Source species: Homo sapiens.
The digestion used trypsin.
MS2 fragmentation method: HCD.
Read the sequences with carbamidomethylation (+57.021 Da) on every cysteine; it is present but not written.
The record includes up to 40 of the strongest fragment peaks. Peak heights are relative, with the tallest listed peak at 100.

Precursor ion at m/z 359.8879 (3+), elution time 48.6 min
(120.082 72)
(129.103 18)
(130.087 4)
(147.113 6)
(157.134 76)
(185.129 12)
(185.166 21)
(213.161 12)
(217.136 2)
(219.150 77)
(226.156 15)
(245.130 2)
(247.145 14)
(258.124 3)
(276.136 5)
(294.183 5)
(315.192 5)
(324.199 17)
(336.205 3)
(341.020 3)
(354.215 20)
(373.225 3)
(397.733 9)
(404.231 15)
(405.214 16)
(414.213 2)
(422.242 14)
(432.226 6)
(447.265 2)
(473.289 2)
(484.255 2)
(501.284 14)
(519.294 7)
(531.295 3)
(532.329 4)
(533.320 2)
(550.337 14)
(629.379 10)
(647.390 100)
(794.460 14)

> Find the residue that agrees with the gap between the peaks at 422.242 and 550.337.
The residue matching the gap of 128.095 is lysine (K), residue mass 128.095.

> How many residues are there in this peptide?
It has 9 residues.

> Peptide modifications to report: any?
No, there is none to report.

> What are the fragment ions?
{"y1 +K": 147.11, "y2 +F": 294.18, "y3 +Q": 422.24, "y4 +K": 550.34, "y5 +P": 647.39, "y5^2": 324.20, "y6 +F": 794.46, "y6^2": 397.73, "y7^2 +V": 447.27, "b2 +AL": 185.13, "y1-H2O": 129.10, "y1-NH3": 130.09, "y3-H2O": 404.23, "y3-NH3": 405.21, "y4-H2O": 532.33, "a2": 157.13, "precursor-NH3^3": 354.22, "internal-LV-CO": 185.17, "internal-LV": 213.16, "internal-FP-CO": 217.14, "internal-VF-CO": 219.15, "internal-PK": 226.16, "internal-FP": 245.13, "internal-VF": 247.15, "internal-QF": 276.14, "internal-FPK": 373.23, "internal-FPKQ": 501.28, "immonium F": 120.08}

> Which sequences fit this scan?
ALVFPKQFK
Confidence: firm, 99%

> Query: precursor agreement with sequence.
Error in ppm: +3.4 (calculated m/z 359.8867).

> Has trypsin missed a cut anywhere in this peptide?
1 in total, after K6.

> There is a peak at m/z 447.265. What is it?
The identity of the m/z 447.265 peak is y7^2: the last 7 residues (VFPKQFK), charge 2+.

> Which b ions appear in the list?
b2.